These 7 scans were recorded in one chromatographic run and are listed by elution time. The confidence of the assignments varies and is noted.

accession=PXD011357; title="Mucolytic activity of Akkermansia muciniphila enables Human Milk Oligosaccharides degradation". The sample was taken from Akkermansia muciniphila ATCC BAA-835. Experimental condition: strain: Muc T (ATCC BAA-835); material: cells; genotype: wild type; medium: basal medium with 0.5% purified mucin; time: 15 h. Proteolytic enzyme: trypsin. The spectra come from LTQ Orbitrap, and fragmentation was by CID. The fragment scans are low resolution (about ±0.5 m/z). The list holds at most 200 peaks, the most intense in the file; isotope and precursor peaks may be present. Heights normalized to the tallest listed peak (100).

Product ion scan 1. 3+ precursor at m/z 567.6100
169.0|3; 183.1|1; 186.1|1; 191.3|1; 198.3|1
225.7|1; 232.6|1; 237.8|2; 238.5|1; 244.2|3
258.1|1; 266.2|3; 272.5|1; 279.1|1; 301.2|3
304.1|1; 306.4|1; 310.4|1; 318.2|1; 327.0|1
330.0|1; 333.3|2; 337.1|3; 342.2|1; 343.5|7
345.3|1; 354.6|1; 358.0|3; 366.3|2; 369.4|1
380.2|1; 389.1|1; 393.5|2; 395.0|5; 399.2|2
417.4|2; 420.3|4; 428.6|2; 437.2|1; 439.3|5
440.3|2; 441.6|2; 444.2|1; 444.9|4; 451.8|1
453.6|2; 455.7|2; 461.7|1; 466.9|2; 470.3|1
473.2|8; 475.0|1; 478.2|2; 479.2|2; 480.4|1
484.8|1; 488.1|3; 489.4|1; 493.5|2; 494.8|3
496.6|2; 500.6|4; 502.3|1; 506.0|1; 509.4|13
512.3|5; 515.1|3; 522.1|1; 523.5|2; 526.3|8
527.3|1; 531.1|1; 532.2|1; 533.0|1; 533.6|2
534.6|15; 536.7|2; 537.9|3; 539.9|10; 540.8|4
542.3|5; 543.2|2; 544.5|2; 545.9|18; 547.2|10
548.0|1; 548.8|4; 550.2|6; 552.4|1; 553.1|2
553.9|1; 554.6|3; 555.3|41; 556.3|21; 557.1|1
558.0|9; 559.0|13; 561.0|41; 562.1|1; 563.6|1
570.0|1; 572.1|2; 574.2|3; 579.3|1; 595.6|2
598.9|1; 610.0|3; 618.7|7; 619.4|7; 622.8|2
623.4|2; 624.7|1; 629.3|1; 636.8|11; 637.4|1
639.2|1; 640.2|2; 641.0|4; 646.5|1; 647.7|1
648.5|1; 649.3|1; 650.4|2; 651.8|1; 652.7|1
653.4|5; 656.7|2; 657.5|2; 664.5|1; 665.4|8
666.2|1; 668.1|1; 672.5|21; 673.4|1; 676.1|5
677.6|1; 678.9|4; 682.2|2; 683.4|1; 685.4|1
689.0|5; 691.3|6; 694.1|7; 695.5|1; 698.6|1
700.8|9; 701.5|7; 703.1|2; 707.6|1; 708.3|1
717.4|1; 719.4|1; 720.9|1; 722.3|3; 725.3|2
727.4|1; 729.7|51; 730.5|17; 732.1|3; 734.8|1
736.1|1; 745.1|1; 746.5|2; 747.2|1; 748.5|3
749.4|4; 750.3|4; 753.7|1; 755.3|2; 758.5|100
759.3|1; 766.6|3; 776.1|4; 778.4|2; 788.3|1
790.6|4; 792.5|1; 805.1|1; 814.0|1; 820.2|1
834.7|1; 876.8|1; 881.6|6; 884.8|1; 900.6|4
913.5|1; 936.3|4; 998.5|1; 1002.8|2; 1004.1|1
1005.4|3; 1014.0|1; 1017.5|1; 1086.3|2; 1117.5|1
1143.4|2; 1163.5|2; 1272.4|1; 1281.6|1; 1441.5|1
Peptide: no reliable match

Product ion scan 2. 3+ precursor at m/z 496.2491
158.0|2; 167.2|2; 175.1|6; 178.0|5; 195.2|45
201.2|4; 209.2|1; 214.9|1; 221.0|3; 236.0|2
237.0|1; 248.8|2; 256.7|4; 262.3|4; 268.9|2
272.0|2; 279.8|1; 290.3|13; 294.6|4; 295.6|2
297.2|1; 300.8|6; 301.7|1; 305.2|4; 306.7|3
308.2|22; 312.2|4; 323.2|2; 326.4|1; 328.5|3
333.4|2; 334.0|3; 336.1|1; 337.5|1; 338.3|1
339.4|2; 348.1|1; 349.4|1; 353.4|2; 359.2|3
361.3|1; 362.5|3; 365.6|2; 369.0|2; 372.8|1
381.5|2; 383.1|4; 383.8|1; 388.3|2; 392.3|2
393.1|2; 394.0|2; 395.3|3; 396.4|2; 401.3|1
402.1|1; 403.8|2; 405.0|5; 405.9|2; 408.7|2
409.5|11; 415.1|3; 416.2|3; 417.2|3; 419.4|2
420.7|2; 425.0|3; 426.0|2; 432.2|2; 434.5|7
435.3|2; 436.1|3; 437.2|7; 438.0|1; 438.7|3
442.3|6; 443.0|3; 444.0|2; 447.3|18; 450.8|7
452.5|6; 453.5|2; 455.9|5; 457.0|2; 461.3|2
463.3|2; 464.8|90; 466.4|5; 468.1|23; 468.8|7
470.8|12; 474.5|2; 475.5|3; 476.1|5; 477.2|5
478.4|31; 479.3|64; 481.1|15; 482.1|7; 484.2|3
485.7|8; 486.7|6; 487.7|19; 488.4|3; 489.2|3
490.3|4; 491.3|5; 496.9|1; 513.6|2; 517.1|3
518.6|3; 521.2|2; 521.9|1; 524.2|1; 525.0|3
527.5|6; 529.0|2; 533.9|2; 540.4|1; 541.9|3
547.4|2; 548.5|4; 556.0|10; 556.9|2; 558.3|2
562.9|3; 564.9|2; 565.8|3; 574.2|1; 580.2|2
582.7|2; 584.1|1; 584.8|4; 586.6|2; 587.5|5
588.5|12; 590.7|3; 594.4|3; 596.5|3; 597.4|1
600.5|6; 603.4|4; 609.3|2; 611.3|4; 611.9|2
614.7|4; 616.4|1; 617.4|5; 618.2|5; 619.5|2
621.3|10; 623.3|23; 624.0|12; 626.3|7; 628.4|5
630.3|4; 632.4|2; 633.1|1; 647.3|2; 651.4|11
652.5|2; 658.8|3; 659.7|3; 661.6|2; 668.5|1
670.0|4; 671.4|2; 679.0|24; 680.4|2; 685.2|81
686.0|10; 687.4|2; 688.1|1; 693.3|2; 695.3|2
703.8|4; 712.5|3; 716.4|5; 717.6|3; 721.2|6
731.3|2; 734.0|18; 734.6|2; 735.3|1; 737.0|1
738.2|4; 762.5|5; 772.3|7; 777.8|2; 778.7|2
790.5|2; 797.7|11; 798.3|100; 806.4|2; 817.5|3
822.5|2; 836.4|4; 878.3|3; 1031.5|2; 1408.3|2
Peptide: no confident match

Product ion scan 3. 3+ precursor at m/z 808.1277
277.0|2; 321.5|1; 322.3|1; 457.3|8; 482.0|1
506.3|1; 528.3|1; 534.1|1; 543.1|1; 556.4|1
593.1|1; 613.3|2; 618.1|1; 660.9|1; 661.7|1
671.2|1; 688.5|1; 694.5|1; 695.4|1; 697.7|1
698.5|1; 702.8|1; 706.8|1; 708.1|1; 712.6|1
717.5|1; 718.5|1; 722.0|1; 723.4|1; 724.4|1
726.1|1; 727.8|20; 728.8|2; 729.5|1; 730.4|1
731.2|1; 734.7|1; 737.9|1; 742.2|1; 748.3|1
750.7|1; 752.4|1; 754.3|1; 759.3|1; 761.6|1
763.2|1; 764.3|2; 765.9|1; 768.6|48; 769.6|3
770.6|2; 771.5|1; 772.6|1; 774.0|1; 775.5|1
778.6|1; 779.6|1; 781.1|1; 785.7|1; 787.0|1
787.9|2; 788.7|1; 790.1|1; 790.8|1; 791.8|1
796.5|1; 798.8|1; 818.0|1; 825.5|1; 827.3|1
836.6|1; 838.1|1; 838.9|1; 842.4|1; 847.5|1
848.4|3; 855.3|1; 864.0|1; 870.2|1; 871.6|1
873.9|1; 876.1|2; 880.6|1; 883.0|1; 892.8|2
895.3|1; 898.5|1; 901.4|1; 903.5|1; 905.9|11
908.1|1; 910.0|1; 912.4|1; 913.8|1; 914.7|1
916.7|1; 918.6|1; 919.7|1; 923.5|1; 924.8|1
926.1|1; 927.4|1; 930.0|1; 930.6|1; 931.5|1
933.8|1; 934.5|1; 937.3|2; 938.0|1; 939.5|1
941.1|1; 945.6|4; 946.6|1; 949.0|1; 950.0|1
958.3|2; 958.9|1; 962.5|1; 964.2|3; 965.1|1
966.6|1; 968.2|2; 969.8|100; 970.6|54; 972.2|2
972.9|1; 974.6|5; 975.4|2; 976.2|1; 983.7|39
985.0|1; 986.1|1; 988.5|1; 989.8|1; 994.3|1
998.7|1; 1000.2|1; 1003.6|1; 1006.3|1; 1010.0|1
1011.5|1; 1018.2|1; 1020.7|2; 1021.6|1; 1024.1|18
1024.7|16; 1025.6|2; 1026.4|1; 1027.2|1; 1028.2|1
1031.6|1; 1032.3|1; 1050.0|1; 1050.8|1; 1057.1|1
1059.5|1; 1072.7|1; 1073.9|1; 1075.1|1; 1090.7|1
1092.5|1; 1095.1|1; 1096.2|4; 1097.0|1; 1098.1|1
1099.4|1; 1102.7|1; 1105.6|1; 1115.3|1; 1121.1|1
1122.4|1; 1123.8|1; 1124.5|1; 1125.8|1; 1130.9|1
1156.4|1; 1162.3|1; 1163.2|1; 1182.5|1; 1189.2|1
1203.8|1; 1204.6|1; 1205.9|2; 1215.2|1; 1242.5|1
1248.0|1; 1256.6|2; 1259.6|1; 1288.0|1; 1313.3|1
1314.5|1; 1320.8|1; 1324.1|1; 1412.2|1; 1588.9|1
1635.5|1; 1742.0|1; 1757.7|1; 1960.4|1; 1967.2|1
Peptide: no reliable match

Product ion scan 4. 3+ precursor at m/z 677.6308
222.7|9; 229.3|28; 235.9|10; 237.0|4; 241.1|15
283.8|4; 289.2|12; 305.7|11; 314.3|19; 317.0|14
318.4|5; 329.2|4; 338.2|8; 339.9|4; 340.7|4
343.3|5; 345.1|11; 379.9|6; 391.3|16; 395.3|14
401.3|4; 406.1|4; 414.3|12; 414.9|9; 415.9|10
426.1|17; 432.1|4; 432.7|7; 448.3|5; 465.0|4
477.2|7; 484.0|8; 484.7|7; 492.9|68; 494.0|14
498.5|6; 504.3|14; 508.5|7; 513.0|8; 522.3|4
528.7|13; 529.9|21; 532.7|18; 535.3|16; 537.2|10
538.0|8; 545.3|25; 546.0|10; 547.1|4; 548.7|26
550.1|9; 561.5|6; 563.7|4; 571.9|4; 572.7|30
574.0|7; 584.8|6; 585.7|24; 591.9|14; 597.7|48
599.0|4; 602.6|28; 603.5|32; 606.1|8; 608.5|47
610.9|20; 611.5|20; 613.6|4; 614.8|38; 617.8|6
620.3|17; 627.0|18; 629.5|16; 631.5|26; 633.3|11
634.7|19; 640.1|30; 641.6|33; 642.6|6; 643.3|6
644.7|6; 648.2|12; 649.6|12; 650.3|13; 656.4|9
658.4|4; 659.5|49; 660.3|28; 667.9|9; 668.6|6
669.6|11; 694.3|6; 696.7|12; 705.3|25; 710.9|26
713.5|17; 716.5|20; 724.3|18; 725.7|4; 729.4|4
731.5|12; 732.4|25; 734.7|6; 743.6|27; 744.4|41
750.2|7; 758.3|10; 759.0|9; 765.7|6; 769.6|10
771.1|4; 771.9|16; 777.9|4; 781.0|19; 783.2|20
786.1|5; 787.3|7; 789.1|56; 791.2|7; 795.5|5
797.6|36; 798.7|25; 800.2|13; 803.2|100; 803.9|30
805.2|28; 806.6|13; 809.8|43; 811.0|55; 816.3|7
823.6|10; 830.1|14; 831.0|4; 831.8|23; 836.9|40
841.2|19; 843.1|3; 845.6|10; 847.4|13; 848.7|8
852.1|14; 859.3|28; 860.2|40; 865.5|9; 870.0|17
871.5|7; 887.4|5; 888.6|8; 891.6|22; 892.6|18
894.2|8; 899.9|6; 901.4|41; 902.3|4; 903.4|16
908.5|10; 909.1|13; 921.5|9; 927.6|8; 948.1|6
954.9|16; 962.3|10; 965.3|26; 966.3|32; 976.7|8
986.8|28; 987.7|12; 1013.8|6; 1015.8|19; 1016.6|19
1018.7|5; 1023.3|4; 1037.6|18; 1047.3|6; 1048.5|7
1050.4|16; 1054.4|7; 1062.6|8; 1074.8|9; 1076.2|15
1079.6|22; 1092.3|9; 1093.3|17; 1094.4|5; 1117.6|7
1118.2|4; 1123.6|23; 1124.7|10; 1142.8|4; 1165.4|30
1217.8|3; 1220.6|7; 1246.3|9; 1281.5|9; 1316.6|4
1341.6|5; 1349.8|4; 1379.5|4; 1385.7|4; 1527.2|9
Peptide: no reliable match

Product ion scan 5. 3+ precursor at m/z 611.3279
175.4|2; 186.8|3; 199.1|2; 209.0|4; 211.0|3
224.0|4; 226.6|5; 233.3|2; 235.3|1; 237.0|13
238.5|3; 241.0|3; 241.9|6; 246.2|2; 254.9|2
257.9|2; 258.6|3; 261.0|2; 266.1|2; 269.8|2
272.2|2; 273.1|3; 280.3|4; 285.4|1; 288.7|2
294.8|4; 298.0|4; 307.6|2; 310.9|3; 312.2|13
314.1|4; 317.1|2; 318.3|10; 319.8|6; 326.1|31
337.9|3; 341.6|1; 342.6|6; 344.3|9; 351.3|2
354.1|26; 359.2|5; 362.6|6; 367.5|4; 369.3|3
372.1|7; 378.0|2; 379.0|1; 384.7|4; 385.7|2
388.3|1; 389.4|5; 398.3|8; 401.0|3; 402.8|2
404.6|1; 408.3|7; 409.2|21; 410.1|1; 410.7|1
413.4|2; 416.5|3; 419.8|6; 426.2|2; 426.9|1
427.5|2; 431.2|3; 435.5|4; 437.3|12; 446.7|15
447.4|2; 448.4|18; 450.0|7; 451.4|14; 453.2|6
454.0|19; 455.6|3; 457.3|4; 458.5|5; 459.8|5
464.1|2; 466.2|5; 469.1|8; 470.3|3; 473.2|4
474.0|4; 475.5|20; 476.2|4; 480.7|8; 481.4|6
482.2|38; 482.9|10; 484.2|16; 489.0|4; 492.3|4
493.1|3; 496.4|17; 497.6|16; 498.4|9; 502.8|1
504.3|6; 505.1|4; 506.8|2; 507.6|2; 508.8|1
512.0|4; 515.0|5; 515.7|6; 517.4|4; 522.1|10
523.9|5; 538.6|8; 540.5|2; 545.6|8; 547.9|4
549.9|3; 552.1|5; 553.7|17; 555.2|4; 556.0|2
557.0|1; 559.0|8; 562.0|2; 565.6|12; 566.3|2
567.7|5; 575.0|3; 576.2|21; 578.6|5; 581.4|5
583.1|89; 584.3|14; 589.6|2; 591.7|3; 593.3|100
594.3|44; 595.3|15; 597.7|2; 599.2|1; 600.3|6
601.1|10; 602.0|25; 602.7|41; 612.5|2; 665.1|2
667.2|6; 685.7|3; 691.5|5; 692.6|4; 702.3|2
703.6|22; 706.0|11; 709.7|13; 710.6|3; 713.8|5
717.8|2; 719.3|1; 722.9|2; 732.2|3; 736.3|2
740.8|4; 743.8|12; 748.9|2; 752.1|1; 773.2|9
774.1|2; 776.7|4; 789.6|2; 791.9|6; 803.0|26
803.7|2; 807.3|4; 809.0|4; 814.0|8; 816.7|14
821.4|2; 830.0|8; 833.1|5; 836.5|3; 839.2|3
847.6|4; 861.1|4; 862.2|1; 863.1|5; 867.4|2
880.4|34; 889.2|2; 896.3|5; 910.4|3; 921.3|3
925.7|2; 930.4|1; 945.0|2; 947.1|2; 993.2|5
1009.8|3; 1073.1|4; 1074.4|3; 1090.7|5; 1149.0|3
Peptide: no reliable match

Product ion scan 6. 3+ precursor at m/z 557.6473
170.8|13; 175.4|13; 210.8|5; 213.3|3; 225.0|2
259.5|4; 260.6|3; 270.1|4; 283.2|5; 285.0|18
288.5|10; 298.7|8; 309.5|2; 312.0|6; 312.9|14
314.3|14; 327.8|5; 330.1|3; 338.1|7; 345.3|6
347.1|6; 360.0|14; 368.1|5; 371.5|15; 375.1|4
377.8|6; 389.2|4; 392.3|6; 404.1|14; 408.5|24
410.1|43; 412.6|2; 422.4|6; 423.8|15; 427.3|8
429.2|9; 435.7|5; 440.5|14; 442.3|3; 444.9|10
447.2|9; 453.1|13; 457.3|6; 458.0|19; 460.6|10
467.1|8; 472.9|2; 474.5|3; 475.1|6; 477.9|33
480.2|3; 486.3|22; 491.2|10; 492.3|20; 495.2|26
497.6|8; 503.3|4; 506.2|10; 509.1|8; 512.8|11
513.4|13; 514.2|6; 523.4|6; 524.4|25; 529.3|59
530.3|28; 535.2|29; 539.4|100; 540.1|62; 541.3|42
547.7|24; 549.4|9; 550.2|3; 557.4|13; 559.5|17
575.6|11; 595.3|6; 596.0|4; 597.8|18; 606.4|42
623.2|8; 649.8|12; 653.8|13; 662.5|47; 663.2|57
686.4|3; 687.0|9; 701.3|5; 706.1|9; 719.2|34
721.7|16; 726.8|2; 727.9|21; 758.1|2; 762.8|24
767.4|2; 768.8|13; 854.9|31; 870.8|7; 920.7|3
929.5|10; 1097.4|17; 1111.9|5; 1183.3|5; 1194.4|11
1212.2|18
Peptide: unassigned

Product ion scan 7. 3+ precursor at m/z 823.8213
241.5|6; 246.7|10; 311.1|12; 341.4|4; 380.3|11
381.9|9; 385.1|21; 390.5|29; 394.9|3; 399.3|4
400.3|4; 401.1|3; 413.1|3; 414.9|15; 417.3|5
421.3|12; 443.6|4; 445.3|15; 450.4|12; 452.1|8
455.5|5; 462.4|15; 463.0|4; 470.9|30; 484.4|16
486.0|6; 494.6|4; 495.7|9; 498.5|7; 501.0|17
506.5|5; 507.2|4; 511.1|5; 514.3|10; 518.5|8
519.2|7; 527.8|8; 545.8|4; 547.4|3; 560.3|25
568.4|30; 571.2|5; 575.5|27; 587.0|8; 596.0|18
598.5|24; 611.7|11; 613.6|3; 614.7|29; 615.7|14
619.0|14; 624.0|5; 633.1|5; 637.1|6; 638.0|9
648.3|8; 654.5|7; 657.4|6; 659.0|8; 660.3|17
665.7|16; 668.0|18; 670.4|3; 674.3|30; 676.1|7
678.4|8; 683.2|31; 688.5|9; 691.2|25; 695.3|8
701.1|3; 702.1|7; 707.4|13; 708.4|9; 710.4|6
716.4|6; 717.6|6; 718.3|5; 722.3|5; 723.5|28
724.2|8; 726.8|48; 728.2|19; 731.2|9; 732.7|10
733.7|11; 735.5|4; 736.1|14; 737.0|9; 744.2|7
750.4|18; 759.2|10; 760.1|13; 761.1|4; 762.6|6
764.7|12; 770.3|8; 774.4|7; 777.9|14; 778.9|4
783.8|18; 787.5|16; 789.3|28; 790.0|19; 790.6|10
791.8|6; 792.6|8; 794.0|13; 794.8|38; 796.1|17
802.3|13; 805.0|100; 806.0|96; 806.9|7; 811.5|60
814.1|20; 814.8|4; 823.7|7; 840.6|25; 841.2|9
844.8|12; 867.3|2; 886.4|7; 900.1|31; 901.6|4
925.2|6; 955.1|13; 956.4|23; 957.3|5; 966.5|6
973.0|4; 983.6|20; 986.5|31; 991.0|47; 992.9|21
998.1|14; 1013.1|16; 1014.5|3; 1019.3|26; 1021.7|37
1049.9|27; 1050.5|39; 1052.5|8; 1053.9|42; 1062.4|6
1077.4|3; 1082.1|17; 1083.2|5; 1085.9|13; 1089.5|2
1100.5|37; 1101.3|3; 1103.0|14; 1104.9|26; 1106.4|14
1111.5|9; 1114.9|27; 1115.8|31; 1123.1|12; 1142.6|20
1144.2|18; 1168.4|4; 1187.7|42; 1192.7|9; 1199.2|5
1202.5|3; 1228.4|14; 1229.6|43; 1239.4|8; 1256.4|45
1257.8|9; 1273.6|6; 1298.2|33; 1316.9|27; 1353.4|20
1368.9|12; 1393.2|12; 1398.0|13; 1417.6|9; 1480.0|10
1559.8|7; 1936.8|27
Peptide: not identified